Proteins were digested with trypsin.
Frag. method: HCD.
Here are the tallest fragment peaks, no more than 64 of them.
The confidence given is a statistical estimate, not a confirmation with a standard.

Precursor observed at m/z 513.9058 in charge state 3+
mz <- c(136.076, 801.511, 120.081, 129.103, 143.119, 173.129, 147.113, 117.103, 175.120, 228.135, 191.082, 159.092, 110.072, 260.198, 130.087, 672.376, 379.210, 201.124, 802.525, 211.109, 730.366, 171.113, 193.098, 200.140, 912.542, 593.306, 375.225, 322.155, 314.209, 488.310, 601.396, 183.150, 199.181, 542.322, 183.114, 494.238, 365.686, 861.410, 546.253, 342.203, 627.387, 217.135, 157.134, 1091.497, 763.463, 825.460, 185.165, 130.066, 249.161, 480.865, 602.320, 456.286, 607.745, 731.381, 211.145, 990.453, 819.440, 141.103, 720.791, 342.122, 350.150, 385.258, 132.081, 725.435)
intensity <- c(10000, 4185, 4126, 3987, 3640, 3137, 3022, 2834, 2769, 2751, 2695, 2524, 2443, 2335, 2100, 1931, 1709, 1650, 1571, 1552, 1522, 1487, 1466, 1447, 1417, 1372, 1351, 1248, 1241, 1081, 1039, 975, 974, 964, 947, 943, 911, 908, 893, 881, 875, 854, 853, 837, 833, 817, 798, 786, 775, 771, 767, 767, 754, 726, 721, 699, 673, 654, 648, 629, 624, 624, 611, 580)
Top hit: YWVTEMHVDGFR
Match probability: 0.99
PTMs: none; Formula: C71H98N18O19S; Mass error: -1.3 ppm; Share of listed intensity explained: 33%; Bond coverage: 9 of 11; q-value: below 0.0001
Peak labels:
| m/z | ion |
|---|---|
| 110.072 | imm. H |
| 120.081 | imm. F |
| 136.076 | imm. Y |
| 159.092 | imm. W |
| 175.120 | y1 |
| 322.155 | a2 |
| 350.150 | b2 |
| 365.686 | y6++ |
| 379.210 | y3 |
| 494.238 | y4 |
| 546.253 | y9++ |
| 593.306 | y5 |
| 730.366 | y6 |
| 861.410 | y7 |
| 990.453 | y8 |
| 1091.497 | y9 |
Further peaks fit a co-eluting peptide: VQSLLIDIK, charge 2, m/z 514.82; its peaks: y1 147.113, b2 228.135, y2 260.198, y3 375.225, y4 488.310, y5 601.396, y7 801.511